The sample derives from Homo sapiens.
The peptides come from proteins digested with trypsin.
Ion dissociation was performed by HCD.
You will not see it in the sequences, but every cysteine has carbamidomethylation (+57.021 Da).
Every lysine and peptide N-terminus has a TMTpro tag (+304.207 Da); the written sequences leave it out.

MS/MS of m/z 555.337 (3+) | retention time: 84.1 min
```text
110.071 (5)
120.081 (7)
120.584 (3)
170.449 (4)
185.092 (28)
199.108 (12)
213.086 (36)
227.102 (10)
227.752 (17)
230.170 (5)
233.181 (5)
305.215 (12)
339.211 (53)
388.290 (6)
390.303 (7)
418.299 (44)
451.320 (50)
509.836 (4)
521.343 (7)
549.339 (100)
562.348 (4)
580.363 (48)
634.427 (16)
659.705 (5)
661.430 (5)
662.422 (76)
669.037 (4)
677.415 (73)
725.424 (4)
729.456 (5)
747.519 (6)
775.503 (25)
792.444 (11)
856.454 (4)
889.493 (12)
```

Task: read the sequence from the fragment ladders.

The precursor ion (m/z 555.337, charge 3+) has a neutral mass of 1662.989 Da.

y series read C-terminus first; origin at water plus a proton (19.018):
y1 451.320: +432.302 = K(+304.21)
y2 580.363: +129.043 = E
y3 677.415: +97.052 = P
y4 792.444: +115.029 = D
y5 889.493: +97.049 = P
From the last y ion to the intact peptide (MH+): 774.50 = residues left unassigned

b ladder, read from the N-terminal end, beginning with a proton (1.007):
b1 418.299: +417.292 = L/I with the terminal +304.21
b2 549.339: +131.040 = M
b3 662.422: +113.083 = L/I
b4 775.503: +113.081 = L/I

The match is LMILPDPEK (calculated mass 1662.988 Da). These steps cannot tell L from I.

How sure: 99%
Marked peaks:
  185.092 internal-PD-CO
  199.108 internal-PE-CO
  213.086 internal-PD
  227.102 internal-PE
  305.215 tag ion
  339.211 y3++
  390.303 a1
  418.299 b1
  451.320 y1
  521.343 a2
  549.339 b2
  562.348 y2-H2O
  580.363 y2
  634.427 a3
  662.422 b3
  677.415 y3
  775.503 b4
  792.444 y4
  889.493 y5